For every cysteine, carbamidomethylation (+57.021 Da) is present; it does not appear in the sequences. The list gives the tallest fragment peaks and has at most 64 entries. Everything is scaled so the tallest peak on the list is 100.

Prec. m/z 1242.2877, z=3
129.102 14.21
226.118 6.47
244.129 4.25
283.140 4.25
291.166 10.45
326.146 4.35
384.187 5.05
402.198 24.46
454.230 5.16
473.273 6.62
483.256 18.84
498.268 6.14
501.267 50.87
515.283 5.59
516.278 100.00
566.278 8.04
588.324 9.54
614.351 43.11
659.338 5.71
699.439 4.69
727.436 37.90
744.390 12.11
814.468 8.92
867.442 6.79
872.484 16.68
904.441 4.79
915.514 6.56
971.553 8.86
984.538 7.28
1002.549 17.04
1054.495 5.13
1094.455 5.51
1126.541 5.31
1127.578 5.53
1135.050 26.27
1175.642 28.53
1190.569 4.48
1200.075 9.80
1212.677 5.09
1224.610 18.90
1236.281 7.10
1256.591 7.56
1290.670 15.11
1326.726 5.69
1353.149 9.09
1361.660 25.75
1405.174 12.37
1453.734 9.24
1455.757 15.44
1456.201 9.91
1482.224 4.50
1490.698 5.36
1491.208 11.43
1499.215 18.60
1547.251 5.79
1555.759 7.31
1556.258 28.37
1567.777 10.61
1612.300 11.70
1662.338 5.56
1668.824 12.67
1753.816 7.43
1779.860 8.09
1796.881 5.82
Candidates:
#1 TGDKVIISTSPINEPNNFQTNYDGFVKEVPQGSK at M+1, highly likely
Modifications: none
Formula: C164H255N43O56
Share of listed intensity explained: 86%
Residues the ladder does not order: T1-K4, P11-I12, P15-F18, G24-F25, E28-V29, P30-Q31, G32-K34
Marked peaks: 516.278 [y5] | 501.267 [b5] | 614.351 [b6] | 727.436 [b7] | 1175.642 [y11] | 1556.258 [y28²⁺ M+1] | 1135.050 [y20²⁺] | 1361.660 [y24²⁺] | 402.198 [b4] | 483.256 [b5-H2O] | 1499.215 [y27²⁺] | 1002.549 [b10] | 872.484 [y8] | 1455.757 [b14] | 1290.670 [y12] | 129.102 [y1-H2O] | 1668.824 [y15] | 1405.174 [y25²⁺] | 744.390 [y7] | 1612.300 [y29²⁺] | 1567.777 [y14] | 291.166 [y3] | 588.324 [y11²⁺] | 1453.734 [y13] | 1353.149 [y24-NH3²⁺] | 814.468 [b8] | 971.553 [y9] | 1779.860 [y16-NH3] | 1256.591 [y22²⁺] | 1555.759 [y28²⁺] | 984.538 [b10-H2O] | 1236.281 [p-NH3³⁺] | 473.273 [a5] | 915.514 [b9] | 226.118 [PQ internal] | 498.268 [y5-H2O] | 1796.881 [y16] | 1547.251 [y28-NH3²⁺] | 1326.726 [b13] | 1126.541 [y20-NH3²⁺] | 454.230 [PINE internal] | 1212.677 [b12] | 384.187 [b4-H2O] | 699.439 [a7] | 1482.224 [b27-NH3²⁺] | 1190.569 [y21-H2O²⁺] | 326.146 [PNN internal] | 244.129 [DK internal] | 283.140 [PQG internal]

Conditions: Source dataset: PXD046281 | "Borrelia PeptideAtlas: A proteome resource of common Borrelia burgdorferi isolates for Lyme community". Sample: Borreliella burgdorferi. Conditions of this sample: run type: fraction series; strain: B31-5A4; extract: total proteome, high pH reversed-phase fractionation; fraction: fraction 5.